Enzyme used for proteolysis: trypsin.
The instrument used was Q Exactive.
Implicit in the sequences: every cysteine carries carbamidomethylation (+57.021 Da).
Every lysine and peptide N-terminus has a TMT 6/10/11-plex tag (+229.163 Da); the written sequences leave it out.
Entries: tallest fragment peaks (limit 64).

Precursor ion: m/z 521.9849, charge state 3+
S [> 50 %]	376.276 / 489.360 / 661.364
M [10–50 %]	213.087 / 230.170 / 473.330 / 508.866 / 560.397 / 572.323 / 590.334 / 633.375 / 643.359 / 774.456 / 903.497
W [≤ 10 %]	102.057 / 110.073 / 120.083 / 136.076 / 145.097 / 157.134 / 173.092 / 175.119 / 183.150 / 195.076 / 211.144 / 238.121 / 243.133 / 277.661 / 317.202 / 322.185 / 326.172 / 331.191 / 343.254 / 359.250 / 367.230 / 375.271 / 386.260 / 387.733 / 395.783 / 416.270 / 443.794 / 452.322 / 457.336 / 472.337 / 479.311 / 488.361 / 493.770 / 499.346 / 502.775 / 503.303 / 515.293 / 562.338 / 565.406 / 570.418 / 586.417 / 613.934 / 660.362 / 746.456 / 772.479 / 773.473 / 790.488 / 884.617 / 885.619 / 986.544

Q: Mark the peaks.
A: 145.097 internal TA-CO; 173.092 internal TA; 230.170 intact tag; 243.133 internal IE; 317.202 b1; 359.250 y1-NH3; 376.276 y1; 416.270 b2; 472.337 y2-NH3; 489.360 y2; 503.303 b3; 560.397 y3; 562.338 a4; 572.323 b4-H2O; 590.334 b4; 643.359 b5-H2O; 746.456 a6; 772.479 y5-H2O; 774.456 b6; 790.488 y5; 903.497 b7; 986.544 b8-H2O

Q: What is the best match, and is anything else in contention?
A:
* SVSSAIETAIK 0.99

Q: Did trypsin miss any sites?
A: No missed sites.

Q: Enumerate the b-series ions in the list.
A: b1, b2, b3, b4, b6 and b7.

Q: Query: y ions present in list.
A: y1, y2, y3 and y5.